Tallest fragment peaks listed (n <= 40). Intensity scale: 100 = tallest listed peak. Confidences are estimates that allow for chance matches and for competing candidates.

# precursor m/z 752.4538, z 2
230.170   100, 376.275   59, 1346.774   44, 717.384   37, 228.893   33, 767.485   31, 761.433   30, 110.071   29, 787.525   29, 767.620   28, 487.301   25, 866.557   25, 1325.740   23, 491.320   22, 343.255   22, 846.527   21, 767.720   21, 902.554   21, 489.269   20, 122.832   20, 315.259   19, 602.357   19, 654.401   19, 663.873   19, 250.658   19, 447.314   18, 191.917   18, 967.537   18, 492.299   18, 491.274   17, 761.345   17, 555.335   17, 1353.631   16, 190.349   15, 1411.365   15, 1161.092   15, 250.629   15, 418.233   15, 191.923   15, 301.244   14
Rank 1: [TMT6plex]-GMAIDLGGIAK[TMT6plex], 0.99
Elemental formula: C61[13C]8H120N14[15N]2O18S | Theoretical neutral mass: 1502.8896 Da | Mass error: +2.3 ppm | Explained intensity: 33% | Neutral mass: 1502.893 Da
Peak labels:
  230.17 whole tag
  376.28 y1
  717.38 b5
  787.53 y6
  902.55 y7
  489.27 b3
  602.36 b4
  447.31 y2
  418.23 b2
Likely also present: [TMT6plex]-IPDVLVPYM[Oxidation]HGQTAIK[TMT6plex] (3+, m/z 752.77): b3 555.34, b4 654.40, b5 767.49, y6 846.53, b6 866.56

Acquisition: The sample material stems from Lacticaseibacillus rhamnosus. Recorded for this sample: strain: BS-Pro-8 (KCTC 15876BP); material: bacterial vesicles (extracellular vesicles and cell-derived vesicles, pooled); method: TMT 6-plex, nano-LC C18, Orbitrap Exploris 480; tmt channels: extracellular vesicles and cell-derived vesicles. Proteolytic enzyme: trypsin. Precursors were fragmented using HCD.